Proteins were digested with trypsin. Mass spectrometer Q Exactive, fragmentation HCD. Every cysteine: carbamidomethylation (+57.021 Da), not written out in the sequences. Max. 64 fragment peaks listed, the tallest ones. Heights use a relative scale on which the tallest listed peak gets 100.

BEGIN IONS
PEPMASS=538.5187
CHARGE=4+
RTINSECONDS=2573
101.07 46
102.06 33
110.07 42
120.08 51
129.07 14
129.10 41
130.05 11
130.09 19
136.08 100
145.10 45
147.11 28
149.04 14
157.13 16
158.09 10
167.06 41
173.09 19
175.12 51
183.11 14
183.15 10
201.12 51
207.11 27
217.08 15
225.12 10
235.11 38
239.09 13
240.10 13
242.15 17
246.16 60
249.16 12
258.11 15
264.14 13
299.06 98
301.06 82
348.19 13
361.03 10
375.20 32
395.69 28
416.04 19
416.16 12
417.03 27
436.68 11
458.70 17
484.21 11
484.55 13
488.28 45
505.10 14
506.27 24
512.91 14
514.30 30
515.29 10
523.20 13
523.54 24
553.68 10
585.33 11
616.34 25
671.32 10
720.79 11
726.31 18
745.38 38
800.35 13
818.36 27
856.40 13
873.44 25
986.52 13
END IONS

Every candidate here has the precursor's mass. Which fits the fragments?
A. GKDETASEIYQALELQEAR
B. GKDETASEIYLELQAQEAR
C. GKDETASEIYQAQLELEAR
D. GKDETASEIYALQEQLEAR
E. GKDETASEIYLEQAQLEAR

Candidate D: GKDETASEIYALQEQLEAR. In terms of matched b and y ions, the counts are 6 for A, 4 for B, 5 for C, 9 for D and 6 for E.

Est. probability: 0.99
Ions assigned: y1 = 175.12 | y2 = 246.16 | y3 = 375.20 | y4 = 488.28 | y5 = 616.34 | y6 = 745.38 | y7 = 873.44 | y8 = 986.52 | b8 = 818.36 | y1-NH3 = 158.09 | b8-H2O = 800.35 | IYA internal = 348.19 | imm(Q) = 101.07 | imm(E) = 102.06 | imm(Y) = 136.08